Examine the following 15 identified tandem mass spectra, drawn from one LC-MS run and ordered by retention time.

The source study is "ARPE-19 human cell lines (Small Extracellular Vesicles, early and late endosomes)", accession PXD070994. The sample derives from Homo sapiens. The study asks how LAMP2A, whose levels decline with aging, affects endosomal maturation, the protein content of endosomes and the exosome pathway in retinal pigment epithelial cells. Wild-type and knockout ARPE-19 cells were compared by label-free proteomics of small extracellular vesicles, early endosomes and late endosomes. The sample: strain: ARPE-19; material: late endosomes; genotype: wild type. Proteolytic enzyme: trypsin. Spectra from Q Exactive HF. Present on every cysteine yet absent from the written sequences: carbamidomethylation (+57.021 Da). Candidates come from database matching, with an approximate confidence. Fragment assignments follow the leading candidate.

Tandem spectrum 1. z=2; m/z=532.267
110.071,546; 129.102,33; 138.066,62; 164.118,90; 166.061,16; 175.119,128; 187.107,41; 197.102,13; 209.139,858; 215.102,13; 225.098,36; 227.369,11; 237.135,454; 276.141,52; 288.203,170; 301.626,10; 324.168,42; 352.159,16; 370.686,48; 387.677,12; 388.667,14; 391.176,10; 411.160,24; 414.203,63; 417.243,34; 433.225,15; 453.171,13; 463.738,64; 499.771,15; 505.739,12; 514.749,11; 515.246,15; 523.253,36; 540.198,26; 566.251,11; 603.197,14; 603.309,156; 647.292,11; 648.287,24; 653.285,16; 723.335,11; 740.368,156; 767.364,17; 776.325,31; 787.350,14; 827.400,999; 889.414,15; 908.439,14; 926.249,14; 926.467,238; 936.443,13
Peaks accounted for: 175.12 (y1 +R), 288.20 (y2 +L), 417.24 (y3 +E), 603.31 (y5 +GE), 740.37 (y6 +H), 370.69 (y6²⁺), 827.40 (y7 +S), 414.20 (y7²⁺), 926.47 (y8 +V), 463.74 (y8²⁺), 237.14 (b2 +HV), 324.17 (b3 +S), 647.29 (b6 +HGE), 776.33 (b7 +E), 388.67 (b7²⁺), 889.41 (b8 +L), 723.34 (y6-NH3), 209.14 (a2), 187.11 (internal VS), 197.10 (internal SH-CO), 225.10 (internal SH), 411.16 (internal SHGE), 453.17 (internal HGEE), 110.07 (imm. H)
Likeliest peptide: HVSHGEELR
Confidence: secure, 99%
Close rivals: n/a

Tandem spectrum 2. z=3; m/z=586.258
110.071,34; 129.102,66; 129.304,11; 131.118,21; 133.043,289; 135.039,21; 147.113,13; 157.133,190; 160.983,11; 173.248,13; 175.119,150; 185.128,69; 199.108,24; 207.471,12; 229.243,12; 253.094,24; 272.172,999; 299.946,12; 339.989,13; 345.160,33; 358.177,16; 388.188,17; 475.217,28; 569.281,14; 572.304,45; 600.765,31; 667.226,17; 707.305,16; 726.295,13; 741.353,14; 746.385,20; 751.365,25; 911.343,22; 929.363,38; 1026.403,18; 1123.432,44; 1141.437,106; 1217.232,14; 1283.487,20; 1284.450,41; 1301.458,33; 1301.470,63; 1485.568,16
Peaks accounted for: 175.12 (y1 +R), 272.17 (y2 +P), 572.30 (y5 +GKD), 746.39 (y7 +SS), 600.77 (y11²⁺), 185.13 (b2 +AL), 345.16 (b3 +C), 1485.57 (b14), 157.13 (a2), 253.09 (internal DH), 110.07 (imm. H), 133.04 (imm. C(cam))
Likeliest peptide: ALCPDHDSDSSGKDPR
Confidence: probable, 90%
Close rivals: n/a

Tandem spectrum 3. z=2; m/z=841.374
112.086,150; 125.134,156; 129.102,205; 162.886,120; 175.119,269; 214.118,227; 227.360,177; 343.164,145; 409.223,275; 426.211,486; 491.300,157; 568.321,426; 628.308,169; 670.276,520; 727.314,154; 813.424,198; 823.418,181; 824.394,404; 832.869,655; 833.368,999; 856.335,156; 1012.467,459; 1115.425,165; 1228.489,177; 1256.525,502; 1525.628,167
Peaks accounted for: 175.12 (y1 +R), 568.32 (y6), 1012.47 (y10), 1525.63 (y15), 426.21 (b4), 670.28 (b6 +ED), 727.31 (b7 +G), 856.34 (b8 +E), 1256.53 (b12), 409.22 (y4-NH3), 832.87 (precursor-NH3²⁺), 112.09 (imm. R-NH3), 833.37 (precursor-NH3²⁺ iso1)
Likeliest peptide: RGPDEDGEEEAAPGPR
Confidence: secure, 99%
Close rivals: n/a

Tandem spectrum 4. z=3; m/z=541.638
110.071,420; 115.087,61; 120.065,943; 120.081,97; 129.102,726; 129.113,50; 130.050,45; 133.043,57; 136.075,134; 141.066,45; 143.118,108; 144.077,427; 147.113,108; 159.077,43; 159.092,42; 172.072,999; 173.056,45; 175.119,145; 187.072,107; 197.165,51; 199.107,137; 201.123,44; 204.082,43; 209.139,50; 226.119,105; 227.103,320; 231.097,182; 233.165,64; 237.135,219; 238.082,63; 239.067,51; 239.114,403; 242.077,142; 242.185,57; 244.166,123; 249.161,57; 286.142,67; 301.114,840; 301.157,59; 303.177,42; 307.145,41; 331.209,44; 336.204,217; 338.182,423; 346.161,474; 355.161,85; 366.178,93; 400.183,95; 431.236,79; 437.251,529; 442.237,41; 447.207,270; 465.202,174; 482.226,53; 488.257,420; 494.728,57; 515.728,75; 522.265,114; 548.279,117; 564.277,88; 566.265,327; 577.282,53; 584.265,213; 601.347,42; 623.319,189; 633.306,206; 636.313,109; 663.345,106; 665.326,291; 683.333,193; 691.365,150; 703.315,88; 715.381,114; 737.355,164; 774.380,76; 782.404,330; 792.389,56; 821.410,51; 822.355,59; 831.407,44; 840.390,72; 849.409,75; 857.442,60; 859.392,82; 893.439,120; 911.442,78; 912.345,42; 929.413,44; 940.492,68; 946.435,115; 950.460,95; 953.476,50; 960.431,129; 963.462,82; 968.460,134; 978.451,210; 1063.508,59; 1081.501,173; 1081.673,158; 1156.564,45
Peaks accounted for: 175.12 (y1 +R), 303.18 (y3 +AG), 431.24 (y5 +GA), 488.26 (y6 +G), 601.35 (y7 +L), 715.38 (y8 +N), 940.49 (y10 +PQ), 1156.56 (y12 +SE), 691.37 (y14²⁺ +PK), 242.19 (b2 +KL), 129.11 (imm. R)
Likeliest peptide: KLPKSEPQNLGGAAGR
Confidence: probable, 90%
Close rivals: n/a

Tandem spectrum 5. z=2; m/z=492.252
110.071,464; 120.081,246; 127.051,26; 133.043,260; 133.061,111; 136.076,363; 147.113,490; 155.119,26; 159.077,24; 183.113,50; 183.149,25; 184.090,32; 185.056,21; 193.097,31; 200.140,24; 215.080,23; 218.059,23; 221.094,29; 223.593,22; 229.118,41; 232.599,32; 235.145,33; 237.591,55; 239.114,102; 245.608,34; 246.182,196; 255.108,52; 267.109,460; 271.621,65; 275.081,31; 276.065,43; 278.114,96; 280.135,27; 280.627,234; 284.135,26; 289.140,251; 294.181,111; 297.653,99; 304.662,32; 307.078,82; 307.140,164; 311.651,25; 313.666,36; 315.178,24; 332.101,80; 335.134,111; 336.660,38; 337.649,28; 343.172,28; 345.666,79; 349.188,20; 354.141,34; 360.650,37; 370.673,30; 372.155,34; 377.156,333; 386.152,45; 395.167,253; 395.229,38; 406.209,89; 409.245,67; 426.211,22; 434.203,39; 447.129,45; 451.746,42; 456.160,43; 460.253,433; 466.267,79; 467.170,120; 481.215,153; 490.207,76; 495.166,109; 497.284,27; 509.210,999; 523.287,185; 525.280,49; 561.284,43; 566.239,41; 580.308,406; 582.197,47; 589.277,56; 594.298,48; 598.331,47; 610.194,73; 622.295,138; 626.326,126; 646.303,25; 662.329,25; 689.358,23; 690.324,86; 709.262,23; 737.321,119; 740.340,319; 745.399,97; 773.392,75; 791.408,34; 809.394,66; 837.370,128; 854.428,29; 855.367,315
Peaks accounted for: 147.11 (y1 +K), 294.18 (y2 +F), 395.23 (y3 +T), 343.17 (b3 +RGE), 490.21 (b4 +M[Oxidation]), 245.61 (b4²⁺), 589.28 (b5 +V), 690.32 (b6 +T), 345.67 (b6²⁺), 809.39 (y7-H2O), 426.21 (b4-CH4SO), 525.28 (b5-CH4SO), 626.33 (b6-CH4SO), 336.66 (b6-H2O²⁺), 773.39 (b7-CH4SO), 315.18 (a3), 561.28 (a5), 662.33 (a6), 460.25 (precursor-CH4SO²⁺), 120.08 (imm. F)
Likeliest peptide: RGEM[Oxidation]VTFK
Confidence: probable, 90%
Close rivals: n/a

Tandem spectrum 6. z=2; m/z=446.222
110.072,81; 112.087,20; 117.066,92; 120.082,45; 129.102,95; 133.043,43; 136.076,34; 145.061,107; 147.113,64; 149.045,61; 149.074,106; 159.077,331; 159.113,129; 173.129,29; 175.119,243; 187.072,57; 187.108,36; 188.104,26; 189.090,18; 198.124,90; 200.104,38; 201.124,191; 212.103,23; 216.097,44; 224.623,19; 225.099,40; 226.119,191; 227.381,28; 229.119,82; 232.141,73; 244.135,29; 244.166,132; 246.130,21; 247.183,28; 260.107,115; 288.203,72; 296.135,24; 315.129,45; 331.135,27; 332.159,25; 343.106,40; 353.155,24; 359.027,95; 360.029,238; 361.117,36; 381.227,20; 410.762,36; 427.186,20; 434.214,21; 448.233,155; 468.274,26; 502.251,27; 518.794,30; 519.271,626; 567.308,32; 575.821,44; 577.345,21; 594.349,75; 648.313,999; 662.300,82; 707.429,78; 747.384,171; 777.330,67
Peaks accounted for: 175.12 (y1 +R), 288.20 (y2 +I), 448.23 (y3 +C), 519.27 (y4 +A), 648.31 (y5 +E), 747.38 (y6 +V), 145.06 (b2 +GS), 226.12 (b3-H2O), 117.07 (a2), 159.11 (internal SV-CO), 187.11 (internal SV), 201.12 (internal VE-CO), 229.12 (internal VE), 343.11 (internal EAC-H2O), 361.12 (internal EAC), 112.09 (imm. R-NH3), 133.04 (imm. C(cam))
Likeliest peptide: GSVEACIR
Confidence: secure, 99%
Close rivals: n/a

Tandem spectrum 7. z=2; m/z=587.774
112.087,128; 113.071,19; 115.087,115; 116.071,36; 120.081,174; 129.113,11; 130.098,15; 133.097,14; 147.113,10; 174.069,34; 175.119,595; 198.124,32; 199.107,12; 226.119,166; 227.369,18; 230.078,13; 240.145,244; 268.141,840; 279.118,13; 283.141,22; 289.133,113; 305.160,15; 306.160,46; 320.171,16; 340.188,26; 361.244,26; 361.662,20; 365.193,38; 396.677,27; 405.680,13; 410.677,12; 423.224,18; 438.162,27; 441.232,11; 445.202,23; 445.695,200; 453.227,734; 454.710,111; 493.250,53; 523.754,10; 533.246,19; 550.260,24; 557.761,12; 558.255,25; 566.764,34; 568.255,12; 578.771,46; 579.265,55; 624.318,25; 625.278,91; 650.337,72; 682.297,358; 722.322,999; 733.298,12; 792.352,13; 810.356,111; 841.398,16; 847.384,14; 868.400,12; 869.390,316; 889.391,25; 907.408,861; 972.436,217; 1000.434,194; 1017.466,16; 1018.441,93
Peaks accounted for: 175.12 (y1 +R), 306.16 (y2 +M), 453.23 (y3 +F), 568.26 (y4 +D), 625.28 (y5 +G), 682.30 (y6 +G), 810.36 (y7 +Q), 405.68 (y7²⁺), 907.41 (y8 +P), 268.14 (b2 +[Gln->pyro-Glu]-QR), 365.19 (b3 +P), 493.25 (b4 +Q), 722.32 (b7 +GGD), 361.66 (b7²⁺), 869.39 (b8 +F), 1000.43 (b9 +M), 289.13 (y2-NH3), 792.35 (y7-H2O), 396.68 (y7-H2O²⁺), 889.39 (y8-H2O), 445.20 (y8-H2O²⁺), 445.70 (y8-NH3²⁺), 533.25 (b5-NH3), 240.15 (a2), 841.40 (a8), 972.44 (a9), 578.77 (precursor-H2O²⁺), 579.27 (precursor-NH3²⁺), 198.12 (internal PQ-CO), 226.12 (internal PQ), 230.08 (internal GGD), 279.12 (internal FM), 283.14 (internal PQG), 112.09 (imm. R-NH3), 120.08 (imm. F), 129.11 (imm. R)
Likeliest peptide: [Gln->pyro-Glu]-QRPQGGDFMR
Confidence: secure, 99%
Close rivals: n/a

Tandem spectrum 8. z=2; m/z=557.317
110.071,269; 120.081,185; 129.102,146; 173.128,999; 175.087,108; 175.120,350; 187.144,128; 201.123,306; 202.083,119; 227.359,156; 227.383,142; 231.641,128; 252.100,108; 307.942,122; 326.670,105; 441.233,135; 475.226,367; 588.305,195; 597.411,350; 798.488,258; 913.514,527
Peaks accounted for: 175.12 (y1 +R), 597.41 (y5), 798.49 (y7 +NS), 913.51 (y8 +D), 201.12 (b2 +SL), 173.13 (a2), 202.08 (internal NS)
Likeliest peptide: SLDNSPLVIR
Confidence: probable, 90%
Close rivals: n/a

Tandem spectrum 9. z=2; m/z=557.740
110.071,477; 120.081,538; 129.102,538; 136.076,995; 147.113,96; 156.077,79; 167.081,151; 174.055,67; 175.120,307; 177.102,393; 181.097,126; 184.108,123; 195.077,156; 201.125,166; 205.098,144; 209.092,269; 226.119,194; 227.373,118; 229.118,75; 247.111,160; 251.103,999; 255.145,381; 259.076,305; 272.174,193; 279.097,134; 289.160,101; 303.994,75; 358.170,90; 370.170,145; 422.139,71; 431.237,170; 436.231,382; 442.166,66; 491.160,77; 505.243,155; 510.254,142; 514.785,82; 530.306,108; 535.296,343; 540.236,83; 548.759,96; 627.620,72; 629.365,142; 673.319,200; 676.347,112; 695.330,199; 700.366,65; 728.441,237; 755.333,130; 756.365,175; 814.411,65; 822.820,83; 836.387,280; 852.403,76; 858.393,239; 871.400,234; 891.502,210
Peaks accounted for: 147.11 (y1 +K), 510.25 (y4 +DTF), 673.32 (y5 +Y), 836.39 (y6 +Y), 279.10 (b2 +DY), 442.17 (b3 +Y), 129.10 (y1-H2O), 251.10 (a2), 120.08 (imm. F), 136.08 (imm. Y)
Likeliest peptide: DYYYDTFK
Confidence: probable, 95%
Close rivals: n/a
Another precursor seems to contribute: GFVEPDHYVVVGAQR, 3+, precursor 558.29. Ions: 175.12 (y1), 205.10 (b2), 431.24 (y4), 530.31 (y5), 728.44 (y7), 891.50 (y8)

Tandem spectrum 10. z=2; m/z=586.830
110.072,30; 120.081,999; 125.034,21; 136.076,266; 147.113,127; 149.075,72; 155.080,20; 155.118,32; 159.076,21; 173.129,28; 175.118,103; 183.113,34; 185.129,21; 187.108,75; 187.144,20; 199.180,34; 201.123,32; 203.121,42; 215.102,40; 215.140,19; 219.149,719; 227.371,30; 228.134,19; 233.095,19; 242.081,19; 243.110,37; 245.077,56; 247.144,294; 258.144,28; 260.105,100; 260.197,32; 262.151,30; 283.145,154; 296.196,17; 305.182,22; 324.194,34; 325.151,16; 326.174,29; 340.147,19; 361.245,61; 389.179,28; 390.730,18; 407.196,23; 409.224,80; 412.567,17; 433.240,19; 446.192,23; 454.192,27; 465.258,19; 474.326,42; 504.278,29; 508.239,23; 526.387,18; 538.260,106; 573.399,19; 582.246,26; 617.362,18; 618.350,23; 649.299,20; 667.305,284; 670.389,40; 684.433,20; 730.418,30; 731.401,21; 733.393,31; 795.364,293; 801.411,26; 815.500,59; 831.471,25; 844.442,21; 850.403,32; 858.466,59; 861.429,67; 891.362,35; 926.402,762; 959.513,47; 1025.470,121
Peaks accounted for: 147.11 (y1 +K), 260.20 (y2 +I), 361.25 (y3 +T), 474.33 (y4 +I), 573.40 (y5 +V), 815.50 (y7 +NQ), 245.08 (b2 +ED), 684.43 (y6-NH3), 340.15 (b3-H2O), 454.19 (b4-H2O)
Likeliest peptide: EDLNQVITIK
Confidence: probable, 90%
Close rivals: n/a
Another precursor seems to contribute: FVMQEEFSR, 2+, precursor 586.77. Ions: 175.12 (y1), 247.14 (b2), 262.15 (y2), 538.26 (y4), 667.31 (y5), 795.36 (y6), 926.40 (y7), 1025.47 (y8)

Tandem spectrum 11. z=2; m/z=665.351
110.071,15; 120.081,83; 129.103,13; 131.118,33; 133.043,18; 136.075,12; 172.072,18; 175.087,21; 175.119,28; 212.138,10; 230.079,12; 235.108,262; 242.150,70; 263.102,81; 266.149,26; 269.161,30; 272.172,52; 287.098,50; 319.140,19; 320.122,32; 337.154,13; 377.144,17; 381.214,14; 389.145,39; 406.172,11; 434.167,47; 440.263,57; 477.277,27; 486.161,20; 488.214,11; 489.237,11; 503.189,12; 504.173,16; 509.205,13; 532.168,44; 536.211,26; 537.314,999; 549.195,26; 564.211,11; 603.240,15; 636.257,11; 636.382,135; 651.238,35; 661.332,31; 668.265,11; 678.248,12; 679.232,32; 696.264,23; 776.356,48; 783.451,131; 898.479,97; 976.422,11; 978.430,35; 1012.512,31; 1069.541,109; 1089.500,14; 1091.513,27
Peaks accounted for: 175.12 (y1 +R), 783.45 (y7), 320.12 (b3 +GFD), 434.17 (b4 +N), 440.26 (y8-NH3²⁺), 406.17 (a4), 110.07 (imm. H), 120.08 (imm. F)
Likeliest peptide: GFDNLTSVHLAR
Confidence: probable, 90%
Close rivals: n/a

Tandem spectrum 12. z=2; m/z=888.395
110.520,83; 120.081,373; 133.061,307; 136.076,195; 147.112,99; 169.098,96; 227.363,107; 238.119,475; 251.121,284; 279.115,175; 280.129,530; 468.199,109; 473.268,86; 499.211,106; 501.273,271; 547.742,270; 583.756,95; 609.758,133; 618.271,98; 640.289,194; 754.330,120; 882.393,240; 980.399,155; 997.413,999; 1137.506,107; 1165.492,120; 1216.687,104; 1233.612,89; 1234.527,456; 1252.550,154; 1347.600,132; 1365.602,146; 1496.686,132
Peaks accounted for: 133.06 (y1 +N), 280.13 (y2 +F), 468.20 (b4), 640.29 (b6 +TA), 754.33 (b7 +N), 882.39 (b8 +Q), 997.41 (b9 +D), 499.21 (b9²⁺), 547.74 (b10²⁺ +P), 1165.49 (b11 +A), 1252.55 (b12 +S), 1365.60 (b13 +I), 1496.69 (b14 +M), 980.40 (b9-NH3), 1234.53 (b12-H2O), 618.27 (b12-NH3²⁺), 1347.60 (b13-H2O), 1137.51 (a11), 169.10 (internal PA), 251.12 (internal MF-CO), 279.12 (internal MF), 120.08 (imm. F)
Likeliest peptide: HMAQTANQDPASIMFN
Confidence: secure, 99%
Close rivals: n/a

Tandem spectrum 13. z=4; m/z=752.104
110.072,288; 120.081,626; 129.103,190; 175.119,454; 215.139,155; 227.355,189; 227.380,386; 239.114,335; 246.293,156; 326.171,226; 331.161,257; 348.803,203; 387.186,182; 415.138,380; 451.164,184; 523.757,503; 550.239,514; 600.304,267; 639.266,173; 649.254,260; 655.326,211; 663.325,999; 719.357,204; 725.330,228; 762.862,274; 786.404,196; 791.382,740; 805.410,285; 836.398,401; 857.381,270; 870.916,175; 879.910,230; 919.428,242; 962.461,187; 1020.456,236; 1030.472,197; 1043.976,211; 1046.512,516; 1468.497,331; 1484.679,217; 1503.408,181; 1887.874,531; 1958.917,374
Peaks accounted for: 175.12 (y1 +R), 550.24 (y4 +CNT), 663.33 (y5 +L), 791.38 (y6 +Q), 919.43 (y7 +Q), 331.16 (b3 +KSD), 655.33 (b11²⁺), 719.36 (b12²⁺ +Q), 762.86 (b13²⁺ +S), 836.40 (b14²⁺ +F), 879.91 (b15²⁺ +S), 1887.87 (b16 +E), 1958.92 (b17 +A), 1043.98 (b18²⁺ +Q), 387.19 (y6-H2O²⁺), 1030.47 (y8-NH3), 870.92 (b15-H2O²⁺), 120.08 (imm. F)
Likeliest peptide: KSDPEELREPQQSFSEAQQQLCNTR
Confidence: secure, 99%
Close rivals: n/a

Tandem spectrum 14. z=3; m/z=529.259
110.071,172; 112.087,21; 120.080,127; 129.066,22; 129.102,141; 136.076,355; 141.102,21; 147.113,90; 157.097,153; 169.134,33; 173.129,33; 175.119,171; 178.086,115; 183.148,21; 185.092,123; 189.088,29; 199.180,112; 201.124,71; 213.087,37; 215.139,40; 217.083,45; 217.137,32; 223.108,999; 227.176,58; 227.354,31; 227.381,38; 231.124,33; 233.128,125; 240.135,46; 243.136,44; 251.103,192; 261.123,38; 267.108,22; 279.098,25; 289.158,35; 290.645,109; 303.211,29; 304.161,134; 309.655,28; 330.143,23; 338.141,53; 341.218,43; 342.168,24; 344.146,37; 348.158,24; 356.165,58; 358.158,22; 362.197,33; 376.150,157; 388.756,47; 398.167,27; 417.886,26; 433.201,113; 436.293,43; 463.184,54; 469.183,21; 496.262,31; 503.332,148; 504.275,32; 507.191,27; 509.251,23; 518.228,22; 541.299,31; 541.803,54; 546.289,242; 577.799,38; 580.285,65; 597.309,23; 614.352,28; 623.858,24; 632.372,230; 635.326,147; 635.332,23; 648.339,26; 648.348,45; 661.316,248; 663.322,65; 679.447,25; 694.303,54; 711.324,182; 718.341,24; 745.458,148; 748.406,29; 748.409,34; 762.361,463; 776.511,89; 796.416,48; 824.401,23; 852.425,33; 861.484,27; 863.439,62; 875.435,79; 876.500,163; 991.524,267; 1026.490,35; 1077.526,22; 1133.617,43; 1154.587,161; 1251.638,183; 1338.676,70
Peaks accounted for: 175.12 (y1 +R), 304.16 (y2 +E), 433.20 (y3 +E), 546.29 (y4 +L), 661.32 (y5 +D), 762.36 (y6 +T), 875.44 (y7 +I), 1077.53 (y9 +AM), 509.25 (b4), 580.29 (b5 +A), 290.65 (b5²⁺), 711.32 (b6 +M), 356.17 (b6²⁺), 824.40 (b7 +I), 362.20 (b3-H2O), 694.30 (b6-NH3), 796.42 (a7), 358.16 (internal DLE), 469.18 (internal HEAM), 110.07 (imm. H), 112.09 (imm. R-NH3)
Likeliest peptide: NKHEAMITDLEER
Confidence: secure, 99%
Close rivals: n/a

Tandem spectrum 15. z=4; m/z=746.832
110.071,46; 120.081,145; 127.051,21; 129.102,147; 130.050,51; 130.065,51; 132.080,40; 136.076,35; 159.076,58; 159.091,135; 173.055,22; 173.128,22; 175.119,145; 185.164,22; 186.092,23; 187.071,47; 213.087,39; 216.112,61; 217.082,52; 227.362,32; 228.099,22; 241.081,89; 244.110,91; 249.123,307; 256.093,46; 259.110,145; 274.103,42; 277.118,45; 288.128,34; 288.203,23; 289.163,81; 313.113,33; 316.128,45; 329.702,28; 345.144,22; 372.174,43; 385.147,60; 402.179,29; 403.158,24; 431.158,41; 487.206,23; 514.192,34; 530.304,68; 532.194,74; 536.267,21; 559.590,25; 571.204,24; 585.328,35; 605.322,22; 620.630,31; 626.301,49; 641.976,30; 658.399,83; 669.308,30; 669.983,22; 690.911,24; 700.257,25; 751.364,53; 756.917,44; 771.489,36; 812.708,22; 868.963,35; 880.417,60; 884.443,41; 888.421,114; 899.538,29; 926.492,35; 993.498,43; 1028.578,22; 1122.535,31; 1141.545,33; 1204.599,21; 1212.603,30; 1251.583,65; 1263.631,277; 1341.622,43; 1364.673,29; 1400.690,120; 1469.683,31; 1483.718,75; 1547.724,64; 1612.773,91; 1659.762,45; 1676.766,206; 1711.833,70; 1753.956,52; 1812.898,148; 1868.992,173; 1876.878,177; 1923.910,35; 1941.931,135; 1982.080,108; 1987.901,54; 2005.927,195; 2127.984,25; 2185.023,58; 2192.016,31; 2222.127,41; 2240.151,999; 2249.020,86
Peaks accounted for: 175.12 (y1 +R), 1263.63 (y10), 1400.69 (y11 +H), 1547.72 (y12 +M[Oxidation]), 1676.77 (y13 +E), 559.59 (y13³⁺), 888.42 (y14²⁺ +V), 1876.88 (y15 +T), 626.30 (y15³⁺), 2005.93 (y16 +E), 669.31 (y16³⁺), 2192.02 (y17 +W), 2249.02 (y18 +G), 277.12 (b2 +EF), 1483.72 (y12-CH4SO), 1612.77 (y13-CH4SO), 1711.83 (y14-CH4SO), 1941.93 (y16-CH4SO), 1987.90 (y16-H2O), 2185.02 (y18-CH4SO), 259.11 (b2-H2O), 316.13 (b3-H2O), 431.16 (b4-H2O), 249.12 (a2), 256.09 (internal GDT-H2O), 274.10 (internal GDT), 372.17 (internal EEL), 110.07 (imm. H), 120.08 (imm. F), 136.08 (imm. Y), 159.09 (imm. W)
Likeliest peptide: EFGDTGEGWETVEM[Oxidation]HPAYTEEELRR
Confidence: probable, 90%
Close rivals: n/a